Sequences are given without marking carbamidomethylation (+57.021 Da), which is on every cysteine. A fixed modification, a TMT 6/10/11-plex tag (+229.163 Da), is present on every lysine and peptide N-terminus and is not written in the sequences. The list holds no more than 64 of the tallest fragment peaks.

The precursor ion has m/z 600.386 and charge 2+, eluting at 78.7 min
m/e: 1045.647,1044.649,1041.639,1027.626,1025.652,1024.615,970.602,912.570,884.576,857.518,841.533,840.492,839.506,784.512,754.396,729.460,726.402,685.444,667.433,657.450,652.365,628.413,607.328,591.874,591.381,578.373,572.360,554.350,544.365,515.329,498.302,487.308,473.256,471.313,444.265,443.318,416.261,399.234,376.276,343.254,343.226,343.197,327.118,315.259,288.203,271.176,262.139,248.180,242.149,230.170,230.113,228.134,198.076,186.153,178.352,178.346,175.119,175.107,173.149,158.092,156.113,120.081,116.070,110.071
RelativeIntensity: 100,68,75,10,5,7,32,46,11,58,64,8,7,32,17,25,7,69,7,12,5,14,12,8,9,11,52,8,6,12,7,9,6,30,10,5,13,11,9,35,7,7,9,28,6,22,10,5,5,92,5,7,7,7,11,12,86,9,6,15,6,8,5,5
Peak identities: 158.092 is y1-NH3+, 175.119 is y1+, 228.134 is int. VGA, 230.113 is int. QT, 230.170 is tag ion, 242.149 is int. GAL, 271.176 is y2-NH3+, 288.203 is y2+, 315.259 is a1+, 343.197 is int. QTL, 343.254 is b1+, 399.234 is y4-NH3+, 416.261 is y4+, 443.318 is a2+, 471.313 is b2+, 498.302 is y5-NH3+, 515.329 is y5+, 544.365 is a3+, 554.350 is b3-H2O+, 572.360 is b3+, 591.381 is precursor-H2O++, 591.874 is precursor-NH3++, 628.413 is y6+, 657.450 is a4+, 667.433 is b4-H2O+, 685.444 is b4+, 729.460 is y7+, 784.512 is b5+, 839.506 is y8-H2O+, 840.492 is y8-NH3+, 841.533 is b6+, 857.518 is y8+, 884.576 is a7+, 912.570 is b7+, 1025.652 is b8+
Proposed peptides:
* LQTLVGALR - almost certain, 99%
PTMs: only the fixed ones
Calculated mass: 1198.7600 Da
Backbone bonds with an ion: 8 of 8
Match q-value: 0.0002
Measured neutral mass: 1198.757 Da

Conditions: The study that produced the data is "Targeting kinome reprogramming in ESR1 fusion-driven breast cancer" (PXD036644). Species listed for the study: Homo sapiens and Mus musculus. Sample conditions: material: patient-derived xenograft tumor; clinical group: ER-positive breast cancer; fraction: 05. Protease for the digest: trypsin. Spectra were recorded on LTQ Orbitrap using HCD fragmentation.